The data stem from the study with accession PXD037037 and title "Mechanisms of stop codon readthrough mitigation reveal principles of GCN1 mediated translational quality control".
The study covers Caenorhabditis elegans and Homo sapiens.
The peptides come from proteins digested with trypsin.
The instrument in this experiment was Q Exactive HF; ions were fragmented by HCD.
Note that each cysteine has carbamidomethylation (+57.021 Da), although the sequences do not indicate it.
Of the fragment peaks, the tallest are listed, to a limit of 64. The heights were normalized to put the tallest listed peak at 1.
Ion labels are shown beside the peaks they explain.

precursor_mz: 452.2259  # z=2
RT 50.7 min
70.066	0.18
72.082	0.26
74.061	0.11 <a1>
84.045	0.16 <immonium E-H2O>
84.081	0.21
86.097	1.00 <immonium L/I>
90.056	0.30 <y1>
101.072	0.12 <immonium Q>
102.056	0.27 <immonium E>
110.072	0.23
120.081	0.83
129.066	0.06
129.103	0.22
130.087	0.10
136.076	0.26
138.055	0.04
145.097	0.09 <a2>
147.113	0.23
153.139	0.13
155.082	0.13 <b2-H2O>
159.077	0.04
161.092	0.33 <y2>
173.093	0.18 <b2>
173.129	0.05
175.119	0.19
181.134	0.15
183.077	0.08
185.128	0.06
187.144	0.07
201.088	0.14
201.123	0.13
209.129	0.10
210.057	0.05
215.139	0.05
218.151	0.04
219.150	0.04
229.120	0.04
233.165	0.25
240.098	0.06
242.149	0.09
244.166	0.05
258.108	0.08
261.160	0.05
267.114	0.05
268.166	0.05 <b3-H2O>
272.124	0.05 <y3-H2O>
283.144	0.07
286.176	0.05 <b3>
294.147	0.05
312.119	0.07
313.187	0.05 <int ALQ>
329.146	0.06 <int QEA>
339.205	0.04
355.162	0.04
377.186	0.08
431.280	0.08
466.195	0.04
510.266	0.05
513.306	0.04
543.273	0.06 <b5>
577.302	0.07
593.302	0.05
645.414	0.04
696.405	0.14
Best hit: TALQEAEAA - 95%
Molecular formula: C37H62N10O16
Calculated mass: 902.4345 Da
Error: +3.0 ppm
Backbone bonds with an ion: 5 of 8
Protein match: V-type proton ATPase 116 kDa subunit a 2 (vha-5, G5EEK9)
Taxon: Caenorhabditis elegans
Neutral mass: 902.437 Da
Stretches of unproven order: T1-A2, Q4-E5, A6-E7